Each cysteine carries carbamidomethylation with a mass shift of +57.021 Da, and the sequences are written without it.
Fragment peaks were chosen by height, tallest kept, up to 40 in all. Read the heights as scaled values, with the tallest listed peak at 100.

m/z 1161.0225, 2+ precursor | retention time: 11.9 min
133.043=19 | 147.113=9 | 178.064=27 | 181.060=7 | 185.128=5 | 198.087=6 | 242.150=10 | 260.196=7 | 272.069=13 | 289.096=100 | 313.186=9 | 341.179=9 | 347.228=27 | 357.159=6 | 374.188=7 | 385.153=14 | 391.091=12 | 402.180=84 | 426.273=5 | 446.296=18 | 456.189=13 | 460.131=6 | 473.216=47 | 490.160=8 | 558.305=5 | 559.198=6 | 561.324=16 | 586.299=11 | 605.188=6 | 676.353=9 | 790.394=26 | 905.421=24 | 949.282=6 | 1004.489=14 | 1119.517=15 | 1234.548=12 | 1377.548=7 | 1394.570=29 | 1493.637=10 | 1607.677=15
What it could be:
1. CQLALQNVCDDVDNDDVSLK: 99%
Modified residues: only the fixed ones; Monoisotopic mass: 2320.0311 Da; Precursor error: -0.3 ppm; Share of listed intensity explained: 89%; Cleavages seen: 18 of 19
Peak assignments: 147.113 [y1], 260.196 [y2], 347.228 [y3], 446.296 [y4], 561.324 [y5], 676.353 [y6], 790.394 [y7], 905.421 [y8], 1004.489 [y9], 1119.517 [y10], 1234.548 [y11], 1394.570 [y12], 1493.637 [y13], 1607.677 [y14], 289.096 [b2], 402.180 [b3], 473.216 [b4], 586.299 [b5], 1377.548 [y12-NH3], 272.069 [b2-NH3], 385.153 [b3-NH3], 456.189 [b4-NH3], 133.043 [a1], 374.188 [a3], 558.305 [a5], 185.128 [int(LA)], 242.150 [int(QL)], 313.186 [int(QLA)], 391.091 [int(CDD)], 426.273 [int(QLAL)], 460.131 [int(DNDD)], 490.160 [int(VCDD)]

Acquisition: Proteins were subjected to digestion with trypsin. Note that the instrument was Orbitrap Fusion Lumos.